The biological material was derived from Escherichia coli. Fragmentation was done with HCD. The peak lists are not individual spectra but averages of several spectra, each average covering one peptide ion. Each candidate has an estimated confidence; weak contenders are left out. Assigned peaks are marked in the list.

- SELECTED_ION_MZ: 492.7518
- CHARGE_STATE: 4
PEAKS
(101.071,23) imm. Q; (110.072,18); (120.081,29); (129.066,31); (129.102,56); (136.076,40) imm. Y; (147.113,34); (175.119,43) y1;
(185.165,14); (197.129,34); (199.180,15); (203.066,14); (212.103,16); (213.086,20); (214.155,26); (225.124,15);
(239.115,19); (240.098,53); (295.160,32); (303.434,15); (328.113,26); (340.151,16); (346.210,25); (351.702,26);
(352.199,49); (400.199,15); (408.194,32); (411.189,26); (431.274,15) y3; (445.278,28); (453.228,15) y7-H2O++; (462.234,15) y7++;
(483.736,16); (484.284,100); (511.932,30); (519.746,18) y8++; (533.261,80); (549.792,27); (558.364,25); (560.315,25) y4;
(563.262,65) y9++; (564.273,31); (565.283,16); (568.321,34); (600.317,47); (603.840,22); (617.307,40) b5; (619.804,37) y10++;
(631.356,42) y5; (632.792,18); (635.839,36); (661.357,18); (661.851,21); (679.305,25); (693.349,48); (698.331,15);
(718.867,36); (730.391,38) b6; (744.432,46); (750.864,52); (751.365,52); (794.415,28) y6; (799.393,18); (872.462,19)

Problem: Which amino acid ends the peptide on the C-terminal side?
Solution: It is arginine (R).

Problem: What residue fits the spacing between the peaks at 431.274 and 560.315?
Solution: The gap amounts to 129.041; the matching residue is glutamate (E) at residue mass 129.043.

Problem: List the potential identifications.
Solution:
* AM[Oxidation]RELLLSDEYAEQKR (high, 99%)

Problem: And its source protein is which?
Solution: Negative modulator of initiation of replication (seqA, P0AFY8), residues 71 to 86.

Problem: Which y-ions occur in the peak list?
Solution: y1, y3, y4, y5, y6, y7, y8, y9 and y10.

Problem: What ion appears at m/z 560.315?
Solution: That peak, m/z 560.315, is y4: the last 4 residues (EQKR), charge 1+.

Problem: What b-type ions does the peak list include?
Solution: b5 and b6.